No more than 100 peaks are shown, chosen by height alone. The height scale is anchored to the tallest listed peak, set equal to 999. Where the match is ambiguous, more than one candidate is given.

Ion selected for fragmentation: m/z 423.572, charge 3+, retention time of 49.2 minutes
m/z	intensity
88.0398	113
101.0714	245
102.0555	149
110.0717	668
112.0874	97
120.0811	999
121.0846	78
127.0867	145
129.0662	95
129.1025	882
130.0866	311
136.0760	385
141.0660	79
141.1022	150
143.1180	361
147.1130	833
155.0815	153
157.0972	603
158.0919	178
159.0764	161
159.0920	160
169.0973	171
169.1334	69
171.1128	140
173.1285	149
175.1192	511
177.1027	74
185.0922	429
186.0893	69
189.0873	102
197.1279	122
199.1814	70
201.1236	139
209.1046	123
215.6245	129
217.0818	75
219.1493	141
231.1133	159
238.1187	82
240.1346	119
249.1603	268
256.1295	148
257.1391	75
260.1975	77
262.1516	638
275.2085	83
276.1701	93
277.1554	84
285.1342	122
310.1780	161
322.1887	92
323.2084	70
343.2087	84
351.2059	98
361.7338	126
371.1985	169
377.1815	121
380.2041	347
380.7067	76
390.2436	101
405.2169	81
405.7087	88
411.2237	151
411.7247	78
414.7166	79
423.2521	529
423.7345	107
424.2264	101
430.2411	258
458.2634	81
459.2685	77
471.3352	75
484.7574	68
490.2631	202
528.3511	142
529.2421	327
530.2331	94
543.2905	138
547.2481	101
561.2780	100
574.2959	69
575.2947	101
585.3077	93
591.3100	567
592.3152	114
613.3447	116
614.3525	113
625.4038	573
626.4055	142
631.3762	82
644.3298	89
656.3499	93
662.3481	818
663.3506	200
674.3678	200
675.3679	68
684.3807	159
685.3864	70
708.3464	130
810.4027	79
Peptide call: QFVDGPPGPVKK
ID confidence: near certain
Modified residues: none | Formula: C59H93N15O16 | Monoisotopic mass: 1267.6925 Da | Bonds covered: 7 of 11 | Taxon: Homo sapiens
Marked peaks: 120.0811 imm F, 129.1025 y1-H2O, 147.1130 y1, 625.4038 y6, 529.2421 b5-H2O, 130.0866 y1-NH3, 101.0714 a1, 528.3511 y5, 626.4055 y6 iso1, 361.7338 y7 2+, 88.0398 imm D, 390.2436 y8 2+, 547.2481 b5, 351.2059 internal PGPV, 275.2085 y2, 121.0846 imm F iso1, 471.3352 y4

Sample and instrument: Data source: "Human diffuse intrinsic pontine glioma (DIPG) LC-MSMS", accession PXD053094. The origin of the sample is Homo sapiens. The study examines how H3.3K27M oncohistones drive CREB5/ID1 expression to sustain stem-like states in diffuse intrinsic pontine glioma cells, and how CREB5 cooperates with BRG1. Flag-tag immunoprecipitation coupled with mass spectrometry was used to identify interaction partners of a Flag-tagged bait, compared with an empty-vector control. Recorded for this sample: material: anti-Flag immunoprecipitate from whole-cell lysate; extract: Flag affinity pull-down, SDS-PAGE gel bands. Digestion of the proteins employed trypsin. Mass spectrometer Q Exactive HF, fragmentation HCD.